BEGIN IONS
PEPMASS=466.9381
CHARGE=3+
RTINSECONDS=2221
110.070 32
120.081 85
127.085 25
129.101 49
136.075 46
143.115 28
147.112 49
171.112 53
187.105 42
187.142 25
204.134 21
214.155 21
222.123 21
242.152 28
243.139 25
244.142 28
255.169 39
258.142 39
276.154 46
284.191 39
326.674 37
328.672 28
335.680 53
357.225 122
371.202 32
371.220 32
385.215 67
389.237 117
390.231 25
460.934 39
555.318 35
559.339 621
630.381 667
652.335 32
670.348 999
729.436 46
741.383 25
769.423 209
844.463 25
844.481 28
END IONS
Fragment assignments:
- 147.11: y1
- 276.15: y2
- 389.24: y3
- 559.34: y5
- 630.38: y6
- 729.44: y7
- 844.48: y8
- 244.14: b2
- 357.23: b3
- 555.32: b5
- 670.35: b6
- 335.68: b6(2+)
- 769.42: b7
- 385.22: b7(2+)
- 129.10: y1-H2O
- 258.14: y2-H2O
- 652.34: b6-H2O
- 326.67: b6-H2O(2+)
- 460.93: parent-H2O(3+)
- 171.11: int(VA)
- 242.15: int(AGI)
Candidate sequences: {"SRIPTDVAGILEK": 0.99}
Molecular formula: C61H107N17O20; Mass error: +3.3 ppm; Matched intensity: 85%; Bond coverage: 9 of 12

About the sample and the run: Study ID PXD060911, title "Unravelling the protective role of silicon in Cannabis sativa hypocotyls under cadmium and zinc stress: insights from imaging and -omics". Organism(s): Cannabis sativa. The sample: material: hypocotyl; treatment: cadmium + silicon. The digesting enzyme was trypsin. Recorded with CID fragmentation (instrument: TripleTOF 6600).